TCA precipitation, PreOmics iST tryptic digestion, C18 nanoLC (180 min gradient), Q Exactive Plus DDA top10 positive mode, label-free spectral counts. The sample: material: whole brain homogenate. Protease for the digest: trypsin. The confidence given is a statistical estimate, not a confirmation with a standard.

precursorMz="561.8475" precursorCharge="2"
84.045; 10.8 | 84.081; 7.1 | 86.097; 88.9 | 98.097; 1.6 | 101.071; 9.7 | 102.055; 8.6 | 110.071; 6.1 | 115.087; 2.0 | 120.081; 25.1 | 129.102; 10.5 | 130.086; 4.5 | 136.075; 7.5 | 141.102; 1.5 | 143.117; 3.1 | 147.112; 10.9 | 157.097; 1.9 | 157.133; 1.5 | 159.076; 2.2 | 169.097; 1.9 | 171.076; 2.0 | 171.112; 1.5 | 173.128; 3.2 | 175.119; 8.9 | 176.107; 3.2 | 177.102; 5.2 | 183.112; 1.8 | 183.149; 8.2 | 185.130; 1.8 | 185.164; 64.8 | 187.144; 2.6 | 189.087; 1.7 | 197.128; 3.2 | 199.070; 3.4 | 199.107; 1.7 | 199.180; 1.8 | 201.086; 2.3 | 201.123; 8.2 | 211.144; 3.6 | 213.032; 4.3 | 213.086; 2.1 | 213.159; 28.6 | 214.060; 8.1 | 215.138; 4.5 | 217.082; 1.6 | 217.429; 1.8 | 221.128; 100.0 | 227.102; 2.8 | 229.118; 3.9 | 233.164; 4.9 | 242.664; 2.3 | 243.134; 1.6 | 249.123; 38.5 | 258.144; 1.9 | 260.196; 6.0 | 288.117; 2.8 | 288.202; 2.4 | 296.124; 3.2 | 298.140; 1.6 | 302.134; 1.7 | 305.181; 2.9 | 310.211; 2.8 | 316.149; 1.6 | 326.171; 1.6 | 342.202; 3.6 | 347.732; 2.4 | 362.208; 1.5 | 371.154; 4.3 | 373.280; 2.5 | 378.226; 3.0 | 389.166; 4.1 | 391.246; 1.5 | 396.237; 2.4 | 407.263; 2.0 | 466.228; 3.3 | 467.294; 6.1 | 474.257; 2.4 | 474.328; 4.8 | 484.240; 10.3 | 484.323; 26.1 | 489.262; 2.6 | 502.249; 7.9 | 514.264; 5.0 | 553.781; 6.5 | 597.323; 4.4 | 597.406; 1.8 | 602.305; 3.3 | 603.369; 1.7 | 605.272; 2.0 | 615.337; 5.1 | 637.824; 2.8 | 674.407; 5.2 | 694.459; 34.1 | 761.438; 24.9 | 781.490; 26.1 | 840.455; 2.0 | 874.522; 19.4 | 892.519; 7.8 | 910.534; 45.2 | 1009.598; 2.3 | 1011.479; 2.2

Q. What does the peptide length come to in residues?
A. The peptide is 10 residues long.

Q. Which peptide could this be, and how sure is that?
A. {"LVESPIPVLR": "99%"}

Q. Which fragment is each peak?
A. 84.045 = immonium E-H2O, 86.097 = immonium L/I, 102.055 = immonium E, 175.119 = y1, 183.149 = int(PI-CO), 185.164 = a2, 189.087 = int(ES-CO), 197.128 = int(PV), 199.070 = int(ES-H2O), 201.123 = int(VE-CO), 211.144 = int(PI), 213.159 = b2, 217.082 = int(ES), 229.118 = int(VE), 288.202 = y2, 298.140 = int(VES-H2O), 310.211 = int(IPV), 316.149 = int(VES), 342.202 = b3, 347.732 = y6++, 391.246 = y7++, 407.263 = int(PIPV), 467.294 = y4-NH3, 484.323 = y4, 597.406 = y5, 694.459 = y6, 781.490 = y7, 892.519 = y8-H2O, 910.534 = y8, 1009.598 = y9
Looks chimeric with: TFISAETLIK/2 at m/z 561.82, with 147.112 = y1, 249.123 = b2, 260.196 = y2, 362.208 = b3, 373.280 = y3, 474.328 = y4, 603.369 = y5, 674.407 = y6, 761.438 = y7, 874.522 = y8